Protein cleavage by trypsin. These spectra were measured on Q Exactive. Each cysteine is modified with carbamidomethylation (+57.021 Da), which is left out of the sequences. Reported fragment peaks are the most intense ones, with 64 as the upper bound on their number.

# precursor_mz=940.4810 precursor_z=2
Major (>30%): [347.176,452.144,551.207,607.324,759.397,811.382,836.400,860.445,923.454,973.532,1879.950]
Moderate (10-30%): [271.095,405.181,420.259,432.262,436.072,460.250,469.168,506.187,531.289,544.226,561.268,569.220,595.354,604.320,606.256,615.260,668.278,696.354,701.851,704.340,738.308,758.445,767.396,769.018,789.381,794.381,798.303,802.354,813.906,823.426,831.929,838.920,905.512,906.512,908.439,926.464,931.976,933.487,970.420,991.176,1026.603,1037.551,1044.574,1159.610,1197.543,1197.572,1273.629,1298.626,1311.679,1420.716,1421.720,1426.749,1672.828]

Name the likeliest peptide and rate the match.
* FAQLFNDALTLDNLER (confidence 99%)

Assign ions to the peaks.
860.445: y7
1879.950: precursor
347.176: b3
973.532: y8
759.397: y6
836.400: b7
607.324: b5
531.289: y4
1273.629: y11
931.976: precursor-NH3(2+)
704.340: b6-NH3
1421.720: y12+i
460.250: b4
1044.574: y9
1420.716: y12
432.262: a4
1159.610: y10
767.396: y13(2+)
701.851: y12-H2O(2+)